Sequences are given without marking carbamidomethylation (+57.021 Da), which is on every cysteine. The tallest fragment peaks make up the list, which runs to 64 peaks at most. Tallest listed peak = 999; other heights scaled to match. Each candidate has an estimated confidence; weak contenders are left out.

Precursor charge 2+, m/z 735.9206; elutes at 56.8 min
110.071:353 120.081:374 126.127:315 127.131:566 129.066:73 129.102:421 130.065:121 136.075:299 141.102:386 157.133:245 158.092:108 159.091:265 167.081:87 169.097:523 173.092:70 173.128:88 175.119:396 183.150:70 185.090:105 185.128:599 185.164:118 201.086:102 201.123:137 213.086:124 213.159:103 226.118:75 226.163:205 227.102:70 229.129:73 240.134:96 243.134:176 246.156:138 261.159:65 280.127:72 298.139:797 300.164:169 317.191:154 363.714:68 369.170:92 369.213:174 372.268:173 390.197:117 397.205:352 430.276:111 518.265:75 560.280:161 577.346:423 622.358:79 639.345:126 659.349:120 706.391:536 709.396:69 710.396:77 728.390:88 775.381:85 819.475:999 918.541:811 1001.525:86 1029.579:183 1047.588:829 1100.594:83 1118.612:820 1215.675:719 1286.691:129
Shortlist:
- LAAPAEVLEFIAAR, probability 0.99
Modifications: none
Mass error: +1.7 ppm
Explained intensity: 68%
Taxon: Actinosynnema pretiosum
Precursor neutral mass: 1469.827 Da
Annotated peaks:
* 120.081 = immonium F
* 141.102 = internal-AP-CO
* 157.133 = a2
* 158.092 = y1-NH3
* 169.097 = internal-AP
* 173.092 = internal-AE-CO
* 175.119 = y1
* 185.128 = b2
* 185.164 = internal-VL-CO
* 201.086 = internal-AE
* 213.159 = internal-VL
* 229.129 = y2-NH3
* 240.134 = internal-AAP
* 243.134 = internal-LE
* 246.156 = y2
* 261.159 = internal-FI
* 280.127 = internal-PAE-H2O
* 298.139 = internal-PAE
* 300.164 = y3-NH3
* 317.191 = y3
* 397.205 = internal-PAEV
* 430.276 = y4
* 577.346 = y5
* 706.391 = y6
* 819.475 = y7
* 918.541 = y8
* 1029.579 = y9-H2O
* 1047.588 = y9
* 1100.594 = y10-H2O
* 1118.612 = y10
* 1215.675 = y11
* 1286.691 = y12

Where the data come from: The biological material was derived from Actinosynnema pretiosum. Experimental condition: strain: ATCC 31280; material: mycelium cell lysate; genotype: wild type; extract: photoaffinity probe pull-down, streptavidin enrichment; tmt mix: dead-YNE control probe (126) and QG-YNE AP-3 probe (127). Digest: trypsin. Acquired on Orbitrap Fusion Lumos with HCD.